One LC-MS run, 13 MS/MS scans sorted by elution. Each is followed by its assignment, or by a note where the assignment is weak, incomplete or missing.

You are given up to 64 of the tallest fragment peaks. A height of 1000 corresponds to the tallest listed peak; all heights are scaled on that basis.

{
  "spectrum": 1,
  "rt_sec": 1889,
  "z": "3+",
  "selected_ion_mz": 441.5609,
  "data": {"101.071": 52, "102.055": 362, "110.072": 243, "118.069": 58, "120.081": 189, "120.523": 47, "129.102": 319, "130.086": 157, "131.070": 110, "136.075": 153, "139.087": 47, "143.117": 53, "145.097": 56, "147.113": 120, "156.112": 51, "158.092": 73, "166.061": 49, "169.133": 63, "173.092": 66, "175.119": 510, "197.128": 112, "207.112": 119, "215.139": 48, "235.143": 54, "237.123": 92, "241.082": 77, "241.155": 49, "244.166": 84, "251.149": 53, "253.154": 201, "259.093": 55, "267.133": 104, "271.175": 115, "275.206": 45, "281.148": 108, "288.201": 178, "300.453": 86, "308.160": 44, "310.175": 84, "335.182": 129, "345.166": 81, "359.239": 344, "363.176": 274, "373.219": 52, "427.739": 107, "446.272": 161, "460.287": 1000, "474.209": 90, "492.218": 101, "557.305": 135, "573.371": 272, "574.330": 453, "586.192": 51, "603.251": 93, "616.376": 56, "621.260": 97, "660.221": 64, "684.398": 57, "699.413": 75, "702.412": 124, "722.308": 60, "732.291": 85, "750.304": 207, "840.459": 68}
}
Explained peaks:
| m/z | ion |
|---|---|
| 460.287 | y4 |
| 175.119 | y1 |
| 102.055 | immonium E |
| 359.239 | y3 |
| 363.176 | b3 |
| 573.371 | y5 |
| 110.072 | immonium H |
| 750.304 | b6 |
| 288.201 | y2 |
| 335.182 | a3 |
| 702.412 | y6 |
| 271.175 | y2-NH3 |
| 197.128 | IT-H2O internal |
| 492.218 | b4 |
| 621.260 | b5 |
| 603.251 | b5-H2O |
| 474.209 | b4-H2O |
| 732.291 | b6-H2O |
| 345.166 | b3-H2O |
| 241.082 | EE-H2O internal |
| 158.092 | y1-NH3 |
| 173.092 | TA internal |
| 722.308 | a6 |
| 684.398 | y6-H2O |
| 145.097 | TA-CO internal |
| 259.093 | EE internal |
| 215.139 | IT internal |
Top candidate: KN[-17.0265]HEEEITALR (0.70)

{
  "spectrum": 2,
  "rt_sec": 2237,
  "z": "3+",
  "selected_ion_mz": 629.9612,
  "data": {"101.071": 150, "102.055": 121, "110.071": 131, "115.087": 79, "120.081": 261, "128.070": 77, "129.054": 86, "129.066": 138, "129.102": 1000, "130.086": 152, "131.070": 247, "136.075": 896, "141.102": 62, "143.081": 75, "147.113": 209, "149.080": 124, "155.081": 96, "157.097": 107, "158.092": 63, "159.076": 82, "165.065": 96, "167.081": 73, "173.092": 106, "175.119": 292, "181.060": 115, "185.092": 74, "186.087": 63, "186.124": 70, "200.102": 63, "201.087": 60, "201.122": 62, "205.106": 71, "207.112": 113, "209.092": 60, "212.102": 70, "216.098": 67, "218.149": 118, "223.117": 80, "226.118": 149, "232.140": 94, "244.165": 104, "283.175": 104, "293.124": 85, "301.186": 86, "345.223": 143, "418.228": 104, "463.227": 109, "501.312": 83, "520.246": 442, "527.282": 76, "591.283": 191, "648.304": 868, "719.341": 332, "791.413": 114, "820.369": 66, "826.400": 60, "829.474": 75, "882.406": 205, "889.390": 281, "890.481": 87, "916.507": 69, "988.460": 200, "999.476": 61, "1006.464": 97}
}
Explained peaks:
| m/z | ion |
|---|---|
| 136.075 | immonium Y |
| 648.304 | y8 |
| 520.246 | y6 |
| 719.341 | y9 |
| 175.119 | y1 |
| 889.390 | b9-H2O |
| 882.406 | y10 |
| 988.460 | b10-H2O |
| 591.283 | y7 |
| 101.071 | AG-CO internal |
| 129.066 | AG internal |
| 463.227 | y5 |
| 1006.464 | b10 |
| 159.076 | SA internal |
| 115.087 | AA-CO internal |
| 143.081 | AA internal |
| 820.369 | b8 |
| 186.087 | GAG internal |
| 200.102 | AGA internal |
| 158.092 | y1-NH3 |
Top candidate: VRPAS[+79.9663]SAASVYAGAGGSGSR (0.40) or VRPASS[+79.9663]AASVYAGAGGSGSR (0.40)
These differ only in where the modification sits.

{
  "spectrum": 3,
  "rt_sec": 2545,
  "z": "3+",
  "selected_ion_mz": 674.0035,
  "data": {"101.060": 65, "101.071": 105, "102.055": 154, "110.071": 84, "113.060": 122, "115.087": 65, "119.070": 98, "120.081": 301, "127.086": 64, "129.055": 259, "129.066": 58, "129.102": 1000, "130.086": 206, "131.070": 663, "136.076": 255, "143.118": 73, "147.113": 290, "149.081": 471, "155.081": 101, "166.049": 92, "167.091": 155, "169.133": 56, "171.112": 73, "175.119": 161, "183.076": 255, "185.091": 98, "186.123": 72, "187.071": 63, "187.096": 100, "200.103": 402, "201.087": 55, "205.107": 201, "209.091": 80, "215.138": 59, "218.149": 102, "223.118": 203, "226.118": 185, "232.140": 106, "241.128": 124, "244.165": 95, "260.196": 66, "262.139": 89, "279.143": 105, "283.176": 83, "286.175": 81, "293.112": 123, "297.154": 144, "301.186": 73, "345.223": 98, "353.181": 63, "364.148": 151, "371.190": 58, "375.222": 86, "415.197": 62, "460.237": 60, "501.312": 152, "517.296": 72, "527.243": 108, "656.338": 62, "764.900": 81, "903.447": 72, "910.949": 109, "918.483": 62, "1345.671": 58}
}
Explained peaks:
| m/z | ion |
|---|---|
| 129.102 | y1-H2O |
| 200.103 | b2 |
| 147.113 | y1 |
| 183.076 | b2-NH3 |
| 136.076 | immonium Y |
| 130.086 | y1-NH3 |
| 102.055 | immonium E |
| 910.949 | y14^2 |
| 101.071 | immonium Q |
| 262.139 | y2 |
| 375.222 | y3 |
| 764.900 | y12^2 |
| 903.447 | y7 |
Top candidate: AQYEALAQK[+114.0317]NREELDK (0.35)

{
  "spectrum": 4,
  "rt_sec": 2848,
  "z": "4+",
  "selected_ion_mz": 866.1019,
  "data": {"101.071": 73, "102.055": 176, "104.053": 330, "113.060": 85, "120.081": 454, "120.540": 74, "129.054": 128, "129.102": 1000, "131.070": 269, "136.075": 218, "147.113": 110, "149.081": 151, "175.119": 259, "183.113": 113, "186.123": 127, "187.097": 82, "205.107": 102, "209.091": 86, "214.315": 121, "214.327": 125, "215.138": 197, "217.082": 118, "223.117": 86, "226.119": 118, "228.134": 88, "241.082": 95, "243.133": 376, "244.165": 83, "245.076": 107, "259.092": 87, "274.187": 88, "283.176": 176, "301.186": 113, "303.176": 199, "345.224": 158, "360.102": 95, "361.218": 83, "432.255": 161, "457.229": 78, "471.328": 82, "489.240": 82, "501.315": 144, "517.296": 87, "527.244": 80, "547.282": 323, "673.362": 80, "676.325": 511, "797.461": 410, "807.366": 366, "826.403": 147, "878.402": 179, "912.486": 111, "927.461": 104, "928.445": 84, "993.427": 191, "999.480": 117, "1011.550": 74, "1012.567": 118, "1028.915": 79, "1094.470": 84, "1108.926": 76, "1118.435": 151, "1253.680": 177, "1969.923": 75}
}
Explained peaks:
| m/z | ion |
|---|---|
| 676.325 | y6 |
| 807.366 | y7 |
| 104.053 | immonium M |
| 547.282 | y5 |
| 175.119 | y1 |
| 993.427 | y9 |
| 878.402 | y8 |
| 102.055 | a1 |
| 432.255 | y4 |
| 241.082 | b2-H2O |
| 360.102 | DED internal |
| 274.187 | y2 |
| 259.092 | b2 |
| 1094.470 | y10 |
| 361.218 | y3 |
| 1028.915 | y19^2 |
| 1108.926 | b20-H2O^2 |
Top candidate: EEEDGNKVEEEDGTKGEDEDMTDAMEDASVR picked at isotope +2 (0.55) or EEEDGN[+0.9840]KVEEEDGTKGEDEDMTDAMEDASVR picked at isotope +1 (0.35)
A deamidated peptide is hard to tell from a heavier isotope of the unmodified one.

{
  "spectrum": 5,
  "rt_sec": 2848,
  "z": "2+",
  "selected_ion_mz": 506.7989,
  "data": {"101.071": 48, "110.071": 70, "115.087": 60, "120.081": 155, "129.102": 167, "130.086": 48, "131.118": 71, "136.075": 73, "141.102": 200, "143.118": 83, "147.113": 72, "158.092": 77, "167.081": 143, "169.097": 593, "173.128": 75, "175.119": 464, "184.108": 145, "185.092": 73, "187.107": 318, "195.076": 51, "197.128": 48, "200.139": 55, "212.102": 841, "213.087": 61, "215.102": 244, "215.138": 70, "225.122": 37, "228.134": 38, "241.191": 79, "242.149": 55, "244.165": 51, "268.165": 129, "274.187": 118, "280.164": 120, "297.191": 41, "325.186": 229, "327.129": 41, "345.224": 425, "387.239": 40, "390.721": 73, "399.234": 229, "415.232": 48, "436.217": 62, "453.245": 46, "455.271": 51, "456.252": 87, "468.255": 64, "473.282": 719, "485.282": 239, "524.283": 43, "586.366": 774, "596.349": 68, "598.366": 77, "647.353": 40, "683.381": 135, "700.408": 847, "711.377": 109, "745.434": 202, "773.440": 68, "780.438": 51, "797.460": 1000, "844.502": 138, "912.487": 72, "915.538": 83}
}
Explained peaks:
| m/z | ion |
|---|---|
| 169.097 | b2 |
| 175.119 | y1 |
| 485.282 | y4 |
| 745.434 | y6 |
| 141.102 | a2 |
| 120.081 | immonium F |
| 844.502 | y7 |
| 268.165 | b3 |
| 915.538 | y8 |
| 158.092 | y1-NH3 |
| 598.366 | y5 |
| 468.255 | y4-NH3 |
| 415.232 | b4 |
| 387.239 | a4 |
Top candidate: PAVFIPVNR (0.98)

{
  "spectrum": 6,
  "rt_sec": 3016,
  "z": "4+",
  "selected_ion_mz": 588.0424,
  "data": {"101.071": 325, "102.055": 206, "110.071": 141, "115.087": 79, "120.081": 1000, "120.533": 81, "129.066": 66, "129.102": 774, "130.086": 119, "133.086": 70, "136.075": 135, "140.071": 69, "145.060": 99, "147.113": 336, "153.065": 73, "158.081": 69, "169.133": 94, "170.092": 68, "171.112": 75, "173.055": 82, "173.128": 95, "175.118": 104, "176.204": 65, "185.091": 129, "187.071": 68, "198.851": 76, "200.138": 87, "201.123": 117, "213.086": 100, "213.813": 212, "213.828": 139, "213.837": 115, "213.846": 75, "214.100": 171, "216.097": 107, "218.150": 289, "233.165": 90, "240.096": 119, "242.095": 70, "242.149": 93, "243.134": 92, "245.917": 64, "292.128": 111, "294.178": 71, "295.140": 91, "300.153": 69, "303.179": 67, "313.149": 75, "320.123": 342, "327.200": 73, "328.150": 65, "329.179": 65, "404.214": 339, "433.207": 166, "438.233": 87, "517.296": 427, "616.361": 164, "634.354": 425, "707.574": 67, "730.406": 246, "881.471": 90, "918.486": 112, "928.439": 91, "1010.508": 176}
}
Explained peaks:
| m/z | ion |
|---|---|
| 120.081 | immonium F |
| 129.102 | y1-H2O |
| 517.296 | y5 |
| 320.123 | b3 |
| 404.214 | y4 |
| 147.113 | y1 |
| 101.071 | immonium Q |
| 218.150 | y2 |
| 730.406 | y7 |
| 102.055 | immonium E |
| 433.207 | b4 |
| 616.361 | y6 |
| 185.091 | PS internal |
| 130.086 | y1-NH3 |
| 201.123 | y2-NH3 |
| 918.486 | y9 |
| 292.128 | a3 |
| 216.097 | QS internal |
| 213.086 | DP internal |
| 145.060 | a2 |
| 242.149 | IQ internal |
| 295.140 | PSQ-H2O internal |
| 200.138 | y2-H2O |
| 173.055 | b2 |
| 313.149 | PSQ internal |
| 171.112 | LG internal |
| 327.200 | NVL internal |
| 300.153 | LGE internal |
| 187.071 | GE internal |
| 329.179 | y3-H2O |
Top candidate: N[+0.9840]GFIQSLKDDPSQSTNVLGEAK (0.90)

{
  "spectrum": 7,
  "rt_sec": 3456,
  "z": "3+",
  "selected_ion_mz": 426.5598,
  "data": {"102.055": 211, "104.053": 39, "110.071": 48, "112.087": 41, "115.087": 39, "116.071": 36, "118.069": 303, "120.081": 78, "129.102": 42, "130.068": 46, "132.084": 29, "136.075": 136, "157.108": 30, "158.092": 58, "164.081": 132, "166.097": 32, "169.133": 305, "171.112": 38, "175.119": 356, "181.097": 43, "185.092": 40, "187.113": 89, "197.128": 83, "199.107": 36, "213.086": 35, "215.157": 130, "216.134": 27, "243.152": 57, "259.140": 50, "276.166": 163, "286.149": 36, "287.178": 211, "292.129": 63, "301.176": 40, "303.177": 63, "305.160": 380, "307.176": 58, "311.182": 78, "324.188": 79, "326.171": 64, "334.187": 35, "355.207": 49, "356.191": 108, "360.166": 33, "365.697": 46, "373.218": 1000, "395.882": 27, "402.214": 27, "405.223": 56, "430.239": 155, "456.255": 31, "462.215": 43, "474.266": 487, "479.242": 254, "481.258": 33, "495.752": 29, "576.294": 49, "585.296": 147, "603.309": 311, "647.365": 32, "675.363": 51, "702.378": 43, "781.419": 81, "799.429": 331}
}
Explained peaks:
| m/z | ion |
|---|---|
| 373.218 | y3 |
| 474.266 | y4 |
| 175.119 | y1 |
| 799.429 | y8-NH3 |
| 356.191 | y3-NH3 |
| 187.113 | y3^2 |
| 158.092 | y1-NH3 |
| 355.207 | y3-H2O |
| 462.215 | b5 |
| 112.087 | immonium R-NH3 |
| 185.092 | b2-H2O |
| 456.255 | y4-H2O |
| 157.108 | y1-H2O |
Top candidate: TTTGTATVATTPR (0.30) or TTTGTATVATPTR (0.15)
Two adjacent residues could be the other way round.

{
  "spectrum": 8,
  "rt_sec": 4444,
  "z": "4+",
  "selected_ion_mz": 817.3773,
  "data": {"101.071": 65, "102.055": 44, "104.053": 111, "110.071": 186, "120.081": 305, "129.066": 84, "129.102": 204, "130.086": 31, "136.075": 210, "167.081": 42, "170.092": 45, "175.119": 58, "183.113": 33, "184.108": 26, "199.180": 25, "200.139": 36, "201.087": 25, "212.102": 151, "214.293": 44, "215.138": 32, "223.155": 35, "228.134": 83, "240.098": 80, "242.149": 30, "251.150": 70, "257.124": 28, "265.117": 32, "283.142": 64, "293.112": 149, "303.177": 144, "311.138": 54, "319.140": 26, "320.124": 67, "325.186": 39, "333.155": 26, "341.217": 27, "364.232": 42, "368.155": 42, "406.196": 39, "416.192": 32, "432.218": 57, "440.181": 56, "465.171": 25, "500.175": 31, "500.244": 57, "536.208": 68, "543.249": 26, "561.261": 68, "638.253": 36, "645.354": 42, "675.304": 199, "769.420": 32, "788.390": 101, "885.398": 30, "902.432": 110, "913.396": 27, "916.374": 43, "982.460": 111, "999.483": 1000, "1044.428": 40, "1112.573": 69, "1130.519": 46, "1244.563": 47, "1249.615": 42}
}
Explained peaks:
| m/z | ion |
|---|---|
| 999.483 | y8 |
| 120.081 | immonium F |
| 136.075 | immonium Y |
| 675.304 | y5 |
| 212.102 | PN internal |
| 293.112 | YE internal |
| 303.177 | y2 |
| 104.053 | immonium M |
| 982.460 | y8-NH3 |
| 902.432 | y7 |
| 788.390 | y6 |
| 228.134 | LN internal |
| 561.261 | y4 |
| 101.071 | immonium Q |
| 283.142 | FY-CO internal |
| 175.119 | y1 |
| 432.218 | y3 |
| 500.244 | y8^2 |
| 440.181 | FYE internal |
| 311.138 | FY internal |
| 1244.563 | y10 |
| 1130.519 | y9 |
| 102.055 | immonium E |
| 916.374 | b8 |
| 1044.428 | b9 |
| 325.186 | PNL internal |
| 406.196 | YEI internal |
| 200.139 | LN-CO internal |
| 265.117 | YE-CO internal |
| 885.398 | y7-NH3 |
| 257.124 | QQ internal |
| 341.217 | ILN internal |
| 543.249 | y4-H2O |
| 333.155 | NAF internal |
| 184.108 | PN-CO internal |
Top candidate: ADNN[-17.0265]FNKEQQNAFYEILNMPNLNEEQR (0.10) or ADNNFN[-17.0265]KEQQNAFYEILNMPNLNEEQR (0.10) or ADN[-17.0265]NFNKEQQNAFYEILNMPNLNEEQR (0.10)
These differ only in where the modification sits.

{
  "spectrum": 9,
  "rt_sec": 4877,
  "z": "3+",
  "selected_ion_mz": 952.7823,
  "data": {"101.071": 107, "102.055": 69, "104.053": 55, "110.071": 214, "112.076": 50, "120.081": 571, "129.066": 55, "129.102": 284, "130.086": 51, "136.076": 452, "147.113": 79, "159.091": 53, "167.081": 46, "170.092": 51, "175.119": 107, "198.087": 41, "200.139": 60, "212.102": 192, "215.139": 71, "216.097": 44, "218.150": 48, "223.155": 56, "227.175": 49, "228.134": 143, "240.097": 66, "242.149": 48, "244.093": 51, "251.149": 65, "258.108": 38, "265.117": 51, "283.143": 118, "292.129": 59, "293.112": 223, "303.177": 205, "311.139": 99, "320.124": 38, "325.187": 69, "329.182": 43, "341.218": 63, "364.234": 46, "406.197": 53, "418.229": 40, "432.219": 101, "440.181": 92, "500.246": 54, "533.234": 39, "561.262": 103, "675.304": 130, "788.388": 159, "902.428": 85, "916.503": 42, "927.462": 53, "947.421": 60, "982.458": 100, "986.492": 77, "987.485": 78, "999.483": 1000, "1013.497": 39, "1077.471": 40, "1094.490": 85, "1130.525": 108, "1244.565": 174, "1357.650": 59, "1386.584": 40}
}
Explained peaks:
| m/z | ion |
|---|---|
| 999.483 | y8 |
| 120.081 | immonium F |
| 136.076 | immonium Y |
| 293.112 | YE internal |
| 303.177 | y2 |
| 212.102 | PN internal |
| 1244.565 | y10 |
| 788.388 | y6 |
| 228.134 | LN internal |
| 675.304 | y5 |
| 283.143 | FY-CO internal |
| 1130.525 | y9 |
| 175.119 | y1 |
| 101.071 | immonium Q |
| 561.262 | y4 |
| 432.219 | y3 |
| 982.458 | y8-NH3 |
| 311.139 | FY internal |
| 440.181 | FYE internal |
| 1094.490 | b9 |
| 902.428 | y7 |
| 102.055 | immonium E |
| 325.187 | PNL internal |
| 240.097 | EQ-H2O internal |
| 341.218 | ILN internal |
| 947.421 | b8 |
| 200.139 | LN-CO internal |
| 1357.650 | y11 |
| 104.053 | immonium M |
| 500.246 | y8^2 |
| 406.197 | YEI internal |
| 244.093 | DQ internal |
| 265.117 | YE-CO internal |
| 227.175 | IL internal |
| 216.097 | QS internal |
| 198.087 | QS-H2O internal |
| 1386.584 | b11 |
| 533.234 | b4 |
| 258.108 | EQ internal |
Top candidate: [+27.9949]-FNKDQQSAFYEILNMPNLNEEQR (0.45) or FNK[+27.9949]DQQSAFYEILNMPNLNEEQR (0.45)
These differ only in where the modification sits.

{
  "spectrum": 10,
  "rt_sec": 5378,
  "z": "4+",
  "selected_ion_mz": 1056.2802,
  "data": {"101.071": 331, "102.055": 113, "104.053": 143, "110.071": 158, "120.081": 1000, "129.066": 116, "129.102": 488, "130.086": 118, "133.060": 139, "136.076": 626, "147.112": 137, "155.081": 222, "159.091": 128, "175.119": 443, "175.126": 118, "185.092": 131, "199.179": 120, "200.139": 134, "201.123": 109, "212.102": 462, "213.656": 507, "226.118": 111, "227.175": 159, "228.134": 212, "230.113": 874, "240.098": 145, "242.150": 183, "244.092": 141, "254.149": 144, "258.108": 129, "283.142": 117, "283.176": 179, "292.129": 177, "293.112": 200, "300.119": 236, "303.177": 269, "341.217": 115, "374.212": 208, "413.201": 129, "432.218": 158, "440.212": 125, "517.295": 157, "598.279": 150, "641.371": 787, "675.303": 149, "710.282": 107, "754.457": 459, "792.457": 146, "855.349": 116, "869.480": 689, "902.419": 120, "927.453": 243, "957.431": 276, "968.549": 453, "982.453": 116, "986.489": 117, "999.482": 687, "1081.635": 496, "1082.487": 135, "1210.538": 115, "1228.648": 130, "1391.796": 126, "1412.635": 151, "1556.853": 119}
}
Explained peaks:
| m/z | ion |
|---|---|
| 120.081 | immonium F |
| 641.371 | y6 |
| 869.480 | y8 |
| 1081.635 | y10 |
| 212.102 | GPG internal |
| 754.457 | y7 |
| 968.549 | y9 |
| 175.119 | y1 |
| 101.071 | immonium Q |
| 957.431 | b18^2 |
| 303.177 | y2 |
| 300.119 | PSD internal |
| 374.212 | y3 |
| 242.150 | AVA internal |
| 110.071 | immonium H |
| 598.279 | PSDLQG internal |
| 254.149 | PGV internal |
| 104.053 | immonium M |
| 413.201 | IPSD internal |
| 1391.796 | y14 |
| 283.142 | QGP internal |
Top candidate: FDDMGHLHSLTSSSLDLGMMIPSDLQGPGVLVDLPAVAQR picked at isotope +2 (0.85)

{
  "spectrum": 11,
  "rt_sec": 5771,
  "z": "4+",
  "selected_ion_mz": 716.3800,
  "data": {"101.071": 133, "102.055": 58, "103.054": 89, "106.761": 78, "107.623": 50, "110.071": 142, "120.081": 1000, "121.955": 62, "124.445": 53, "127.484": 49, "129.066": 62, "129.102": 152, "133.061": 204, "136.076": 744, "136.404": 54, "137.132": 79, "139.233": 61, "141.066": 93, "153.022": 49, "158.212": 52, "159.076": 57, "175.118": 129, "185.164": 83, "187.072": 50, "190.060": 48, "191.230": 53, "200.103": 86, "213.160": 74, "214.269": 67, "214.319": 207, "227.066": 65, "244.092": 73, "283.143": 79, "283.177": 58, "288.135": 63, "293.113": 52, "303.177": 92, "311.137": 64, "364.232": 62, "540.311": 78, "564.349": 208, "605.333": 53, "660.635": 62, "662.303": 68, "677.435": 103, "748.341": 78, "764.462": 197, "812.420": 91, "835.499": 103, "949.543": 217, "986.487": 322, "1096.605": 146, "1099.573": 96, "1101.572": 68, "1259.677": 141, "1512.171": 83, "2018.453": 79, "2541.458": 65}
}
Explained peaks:
| m/z | ion |
|---|---|
| 120.081 | immonium F |
| 136.076 | immonium Y |
| 949.543 | y8 |
| 564.349 | y4 |
| 764.462 | y6 |
| 1096.605 | y9 |
| 1259.677 | y10 |
| 101.071 | immonium Q |
| 175.118 | y1 |
| 835.499 | y7 |
| 677.435 | y5 |
| 141.066 | AS-H2O internal |
| 812.420 | b8 |
| 200.103 | QA internal |
| 185.164 | a2 |
| 283.143 | YF-CO internal |
| 540.311 | b5 |
| 213.160 | b2 |
| 311.137 | YF internal |
| 129.066 | AG internal |
| 159.076 | AS internal |
| 187.072 | AD internal |
Top candidate: LVQQAGSQADASVALYYFNASLYLLR picked at isotope +1 (0.90)

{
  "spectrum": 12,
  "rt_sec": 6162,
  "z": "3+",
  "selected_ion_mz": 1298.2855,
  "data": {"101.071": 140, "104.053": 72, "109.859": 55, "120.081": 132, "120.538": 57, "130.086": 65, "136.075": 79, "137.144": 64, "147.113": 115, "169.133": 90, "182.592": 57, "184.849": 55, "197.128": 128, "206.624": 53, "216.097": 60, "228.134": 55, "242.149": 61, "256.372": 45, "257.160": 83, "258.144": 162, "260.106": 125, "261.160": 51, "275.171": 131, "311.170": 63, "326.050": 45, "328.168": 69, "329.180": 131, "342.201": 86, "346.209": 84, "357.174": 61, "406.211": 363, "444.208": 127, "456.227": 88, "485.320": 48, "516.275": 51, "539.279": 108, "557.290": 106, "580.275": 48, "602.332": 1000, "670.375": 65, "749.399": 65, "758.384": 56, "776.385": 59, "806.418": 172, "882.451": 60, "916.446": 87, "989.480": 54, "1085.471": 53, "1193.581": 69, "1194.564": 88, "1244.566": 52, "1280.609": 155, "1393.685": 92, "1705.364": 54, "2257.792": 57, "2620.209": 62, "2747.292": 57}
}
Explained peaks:
| m/z | ion |
|---|---|
| 602.332 | y5 |
| 406.211 | y3 |
| 806.418 | y7 |
| 258.144 | y2-NH3 |
| 101.071 | immonium Q |
| 120.081 | immonium F |
| 329.180 | b3 |
| 275.171 | y2 |
| 197.128 | PV internal |
| 444.208 | SQID internal |
| 260.106 | MQ internal |
| 147.113 | y1 |
| 539.279 | b5-H2O |
| 557.290 | b5 |
| 169.133 | PV-CO internal |
| 456.227 | PVMQ internal |
| 1194.564 | y10 |
| 342.201 | IDL internal |
| 257.160 | y2-H2O |
| 136.075 | immonium Y |
| 104.053 | immonium M |
| 328.168 | PVM internal |
| 130.086 | y1-NH3 |
| 749.399 | y6 |
| 670.375 | b6 |
| 311.170 | b3-H2O |
| 242.149 | QI internal |
| 357.174 | QID internal |
| 216.097 | SQ internal |
| 228.134 | LN internal |
| 261.160 | LF internal |
Top candidate: ISQIDLFTEPEGLGLLNSYFDDTEEMQGFPVMQK picked at isotope +1 (0.80) or ISQIDLFTEPEGLGLLN[+0.9840]SYFDDTEEMQGFPVMQK (0.10)
A deamidated peptide is hard to tell from a heavier isotope of the unmodified one.

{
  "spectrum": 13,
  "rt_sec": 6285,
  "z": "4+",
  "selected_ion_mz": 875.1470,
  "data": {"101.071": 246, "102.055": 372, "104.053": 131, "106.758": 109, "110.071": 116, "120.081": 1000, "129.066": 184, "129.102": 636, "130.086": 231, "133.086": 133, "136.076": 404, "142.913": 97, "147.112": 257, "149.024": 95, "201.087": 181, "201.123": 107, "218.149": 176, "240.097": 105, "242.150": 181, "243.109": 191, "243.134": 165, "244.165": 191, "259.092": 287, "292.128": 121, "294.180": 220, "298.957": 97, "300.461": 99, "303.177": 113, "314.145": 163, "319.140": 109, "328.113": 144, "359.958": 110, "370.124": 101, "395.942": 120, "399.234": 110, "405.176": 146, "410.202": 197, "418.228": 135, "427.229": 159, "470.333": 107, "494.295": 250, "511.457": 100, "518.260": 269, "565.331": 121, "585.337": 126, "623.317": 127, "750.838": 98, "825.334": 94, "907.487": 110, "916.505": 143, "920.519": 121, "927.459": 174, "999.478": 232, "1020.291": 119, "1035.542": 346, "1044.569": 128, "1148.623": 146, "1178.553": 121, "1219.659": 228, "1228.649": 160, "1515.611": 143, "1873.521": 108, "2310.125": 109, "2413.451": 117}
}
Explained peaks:
| m/z | ion |
|---|---|
| 120.081 | immonium F |
| 129.102 | y1-H2O |
| 102.055 | immonium E |
| 1035.542 | y9 |
| 147.112 | y1 |
| 494.295 | y4 |
| 101.071 | a2 |
| 130.086 | y1-NH3 |
| 1219.659 | y11 |
| 294.180 | y2 |
| 410.202 | b5-NH3 |
| 243.109 | b3 |
| 129.066 | b2 |
| 242.150 | ALG internal |
| 314.145 | b4 |
| 427.229 | b5 |
| 1148.623 | y10 |
| 104.053 | immonium M |
| 623.317 | b8-NH3 |
| 565.331 | y5 |
| 920.519 | y8 |
| 399.234 | a5 |
Top candidate: AGNALGGVDNEEEEELGDEAMM[+15.9949]ALDQNLASLFK picked at isotope +1 (0.40) or AGNALGGVDNEEEEELGDEAM[+15.9949]MALDQNLASLFK picked at isotope +1 (0.35) or AGNALGGVDN[+0.9840]EEEEELGDEAM[+15.9949]MALDQNLASLFK (0.15)

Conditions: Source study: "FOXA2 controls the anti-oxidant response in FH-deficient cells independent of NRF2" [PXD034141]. Sample source (organism): Mus musculus. The study examines how loss of fumarate hydratase (Fh1) and fumarate accumulation remodel chromatin and identifies FOXA2 as a regulator of anti-oxidant genes independent of NRF2. FOXA2 interactors were identified by RIME (rapid immunoprecipitation mass spectrometry of endogenous proteins) in Fh1 floxed control and Fh1-deficient mouse cells, with normal IgG pull-downs as controls, in triplicate. Cells dual crosslinked (DSG, formaldehyde), anti-FOXA2 or IgG immunoprecipitation, on-bead trypsin digestion, C18 cleanup; Dionex UltiMate 3000 UHPLC with Q Exactive HF, DDA top 10, HCD 28%, MS1 400-1600 m/z. Experimental condition: strain: Fh1-/- clone 1 cell line; material: cells; genotype: Fh1 knockout; time: 48 hours culture; extract: RIME immunoprecipitation, on-bead tryptic digest. Enzymatic digestion was performed using trypsin. The instrument in this experiment was Q Exactive HF; ions were fragmented by HCD.